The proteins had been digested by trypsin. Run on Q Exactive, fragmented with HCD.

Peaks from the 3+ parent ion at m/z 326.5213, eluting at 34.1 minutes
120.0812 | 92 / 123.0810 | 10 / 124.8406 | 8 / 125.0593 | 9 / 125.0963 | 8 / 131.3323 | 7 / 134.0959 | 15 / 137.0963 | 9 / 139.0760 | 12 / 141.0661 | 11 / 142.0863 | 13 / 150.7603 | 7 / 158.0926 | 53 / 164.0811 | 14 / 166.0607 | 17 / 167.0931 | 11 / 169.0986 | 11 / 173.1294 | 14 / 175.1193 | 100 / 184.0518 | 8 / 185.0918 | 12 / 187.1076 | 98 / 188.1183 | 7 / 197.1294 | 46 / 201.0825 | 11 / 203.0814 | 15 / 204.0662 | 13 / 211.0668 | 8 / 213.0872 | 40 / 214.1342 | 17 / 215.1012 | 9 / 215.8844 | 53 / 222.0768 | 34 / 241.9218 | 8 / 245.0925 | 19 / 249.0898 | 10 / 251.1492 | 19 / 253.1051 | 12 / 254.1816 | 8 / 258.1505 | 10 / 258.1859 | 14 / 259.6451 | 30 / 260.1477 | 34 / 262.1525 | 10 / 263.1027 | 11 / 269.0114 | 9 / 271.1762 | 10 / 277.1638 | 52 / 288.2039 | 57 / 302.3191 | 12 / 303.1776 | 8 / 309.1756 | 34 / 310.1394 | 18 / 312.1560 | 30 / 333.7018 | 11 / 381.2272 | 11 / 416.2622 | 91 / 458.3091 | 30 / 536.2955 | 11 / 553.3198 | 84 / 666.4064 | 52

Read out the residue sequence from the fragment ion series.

The 3+ precursor ion, m/z 326.5213, has neutral mass 976.542 Da.

y series, read from the C-terminus, starting from water plus a proton (19.018):
y1 175.1193: +156.1015 = R
y2 288.2039: +113.0846 = L/I
y3 416.2622: +128.0583 = Q
y4 553.3198: +137.0576 = H
y5 666.4064: +113.0866 = L/I
Difference between MH+ and the last y ion: 311.14 = a stretch of undetermined residues

Starting from a proton (1.007), the b series reads from the N-terminus:
b2 213.0872: +212.0799 = tentatively D + P, order unknown
b3 312.1560: +99.0688 = V

Reading, N- to C-terminus: [gap 212.0799]VLHQLR (unresolved stretches are given as masses). Mass does not tell L from I, so L stands for either.

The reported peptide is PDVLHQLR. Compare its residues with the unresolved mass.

212.0799 = PD (calculated 212.080)
Whole peptide: calculated 976.545 Da, measured 976.542.

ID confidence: confident
Annotated peaks: 175.1193 y1 | 288.2039 y2 | 416.2622 y3 | 553.3198 y4 | 277.1638 y4^2 | 666.4064 y5 | 213.0872 b2 | 312.1560 b3 | 158.0926 y1-NH3 | 271.1762 y2-NH3 | 536.2955 y4-NH3 | 185.0918 a2 | 187.1076 internal DV-CO | 215.1012 internal DV | 251.1492 internal LH